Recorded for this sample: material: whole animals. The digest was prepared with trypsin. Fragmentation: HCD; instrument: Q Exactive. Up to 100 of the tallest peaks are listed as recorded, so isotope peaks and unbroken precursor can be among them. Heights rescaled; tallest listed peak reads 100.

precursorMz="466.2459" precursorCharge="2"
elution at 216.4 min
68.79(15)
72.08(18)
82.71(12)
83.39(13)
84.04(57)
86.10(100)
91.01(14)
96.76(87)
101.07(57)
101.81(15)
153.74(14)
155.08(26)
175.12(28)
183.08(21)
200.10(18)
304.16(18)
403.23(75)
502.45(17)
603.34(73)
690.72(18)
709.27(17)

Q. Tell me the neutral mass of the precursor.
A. 930.477 Da; that is (m/z − 1.00728) times 2.

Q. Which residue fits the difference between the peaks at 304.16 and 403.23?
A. The two peaks differ by 99.07; this matches valine (V), residue mass 99.07.

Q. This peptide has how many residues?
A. The peptide has 8 residues.

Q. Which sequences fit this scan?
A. EAQSIVER (high, 95%)

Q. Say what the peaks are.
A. imm(V) (72.08), imm(E-H2O) (84.04), imm(L/I) (86.10), imm(Q) (101.07), y1 (175.12), b2-H2O (183.08), internal AQ (200.10), y2 (304.16), y3 (403.23), y5 (603.34)

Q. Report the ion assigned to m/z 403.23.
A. The ion y3 accounts for m/z 403.23: the last 3 residues (VER), charge 1+.

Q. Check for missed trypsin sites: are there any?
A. Missed sites: 0.

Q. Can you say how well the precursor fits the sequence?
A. Calc. m/z 466.2458, error +0.2 ppm.